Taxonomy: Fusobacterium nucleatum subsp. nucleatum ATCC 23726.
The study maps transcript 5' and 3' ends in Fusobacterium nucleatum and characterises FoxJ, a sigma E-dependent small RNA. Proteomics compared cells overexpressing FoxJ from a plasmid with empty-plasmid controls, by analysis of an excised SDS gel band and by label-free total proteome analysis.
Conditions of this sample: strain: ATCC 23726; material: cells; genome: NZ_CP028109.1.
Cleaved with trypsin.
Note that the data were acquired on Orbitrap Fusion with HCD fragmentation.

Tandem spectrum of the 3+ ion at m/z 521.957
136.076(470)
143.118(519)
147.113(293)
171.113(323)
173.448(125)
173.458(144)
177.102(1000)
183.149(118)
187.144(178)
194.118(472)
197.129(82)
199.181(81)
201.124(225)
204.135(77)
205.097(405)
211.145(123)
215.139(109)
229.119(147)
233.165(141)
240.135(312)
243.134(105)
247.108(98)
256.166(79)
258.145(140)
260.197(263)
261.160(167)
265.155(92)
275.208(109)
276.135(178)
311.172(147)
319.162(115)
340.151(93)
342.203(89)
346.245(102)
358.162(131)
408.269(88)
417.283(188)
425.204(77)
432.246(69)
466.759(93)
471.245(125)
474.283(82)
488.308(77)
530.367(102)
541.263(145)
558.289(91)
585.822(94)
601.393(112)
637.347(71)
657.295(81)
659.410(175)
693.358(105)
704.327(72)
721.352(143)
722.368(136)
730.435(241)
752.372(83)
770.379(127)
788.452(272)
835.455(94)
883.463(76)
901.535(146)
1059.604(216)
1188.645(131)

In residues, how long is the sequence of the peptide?
Its length is 13 residues.

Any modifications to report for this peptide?
No modifications to list.

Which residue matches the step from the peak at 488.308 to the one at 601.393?
The spacing of 113.085 matches leucine or isoleucine (L/I), whose residue mass is 113.084.

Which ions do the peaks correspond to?
imm Y	136.076
y1	147.113
y3 2+	187.144
y2	260.197
y4	488.308
b5-NH3	541.263
b5	558.289
y5	601.393
a6	693.358
b6-NH3	704.327
b6	721.352
y6	730.435

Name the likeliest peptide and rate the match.
  KIDSNYLELDLIK (0.90)

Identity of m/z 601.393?
m/z 601.393 is y5: the last 5 residues (LDLIK), charge 1+.

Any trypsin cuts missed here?
Cleavage did not occur after K1; the total is 1.